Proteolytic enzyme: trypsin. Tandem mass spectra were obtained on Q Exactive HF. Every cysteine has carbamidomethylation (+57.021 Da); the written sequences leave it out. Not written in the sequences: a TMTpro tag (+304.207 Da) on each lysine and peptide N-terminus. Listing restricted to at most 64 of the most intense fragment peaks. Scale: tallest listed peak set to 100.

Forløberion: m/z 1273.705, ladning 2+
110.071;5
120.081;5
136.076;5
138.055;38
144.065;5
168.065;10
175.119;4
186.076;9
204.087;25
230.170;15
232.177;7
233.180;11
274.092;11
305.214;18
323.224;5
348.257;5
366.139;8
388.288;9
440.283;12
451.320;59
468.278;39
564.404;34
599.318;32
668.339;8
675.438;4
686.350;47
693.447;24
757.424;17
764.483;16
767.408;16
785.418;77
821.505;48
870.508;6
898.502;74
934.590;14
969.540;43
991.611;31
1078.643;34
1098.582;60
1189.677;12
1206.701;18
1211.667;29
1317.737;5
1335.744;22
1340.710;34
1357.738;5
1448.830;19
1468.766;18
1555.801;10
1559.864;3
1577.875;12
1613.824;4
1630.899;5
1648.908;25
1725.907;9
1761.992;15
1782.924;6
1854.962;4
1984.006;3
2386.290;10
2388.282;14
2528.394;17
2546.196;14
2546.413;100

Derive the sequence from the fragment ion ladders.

Precursor m/z 1273.705 at 2+ works out to 2545.395 Da neutral mass.

y-ion ladder, read starting at the C-terminus, from H2O plus a proton (19.018):
y1 451.320: +432.302 = K(+304.21)
y2 564.404: +113.084 = L/I
y3 693.447: +129.043 = E
y4 764.483: +71.036 = A
y5 821.505: +57.022 = G
y6 934.590: +113.085 = L/I
y7 991.611: +57.021 = G
y8 1078.643: +87.032 = S
y9 1206.701: +128.058 = Q
y10 1335.744: +129.043 = E
y11 1448.830: +113.086 = L/I
y12 1577.875: +129.045 = E
y13 1648.908: +71.033 = A
y14 1761.992: +113.084 = L/I
MH+ minus the last y ion: 784.41 = a stretch that the mass alone does not identify

b series read N-terminus first; origin at a proton (1.007):
b1 468.278: +467.271 = Y with the terminal +304.21
b2 599.318: +131.040 = M
b3 686.350: +87.032 = S
b4 785.418: +99.068 = V
b5 898.502: +113.084 = L/I
b6 969.540: +71.038 = A
b7 1098.582: +129.042 = E
b8 1211.667: +113.085 = L/I
b9 1340.710: +129.043 = E
b10 1468.766: +128.056 = Q
b11 1555.801: +87.035 = S
b13 1725.907: +170.106 = a gap (could be A + V, or G + L/I, in either order)
b14 1782.924: +57.017 = G

Sequence matched: YMSVIAELEQSGLGAELK (theoretical mass 2545.396 Da). These steps cannot tell L from I.

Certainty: very high, 99%
Assigned peaks: 136.08 is immonium Y, 305.21 is tag ion, 440.28 is a1, 451.32 is y1, 468.28 is b1, 564.40 is y2, 599.32 is b2, 668.34 is b3-18, 675.44 is y3-18, 686.35 is b3, 693.45 is y3, 757.42 is a4, 764.48 is y4, 767.41 is b4-18, 785.42 is b4, 821.51 is y5, 870.51 is a5, 898.50 is b5, 934.59 is y6, 969.54 is b6, 991.61 is y7, 1078.64 is y8, 1098.58 is b7, 1189.68 is y9-17, 1206.70 is y9, 1211.67 is b8, 1317.74 is y10-18, 1335.74 is y10, 1340.71 is b9, 1448.83 is y11, 1468.77 is b10, 1555.80 is b11, 1559.86 is y12-18, 1577.88 is y12, 1630.90 is y13-18, 1648.91 is y13, 1725.91 is b13, 1761.99 is y14, 1782.92 is b14, 2546.41 is p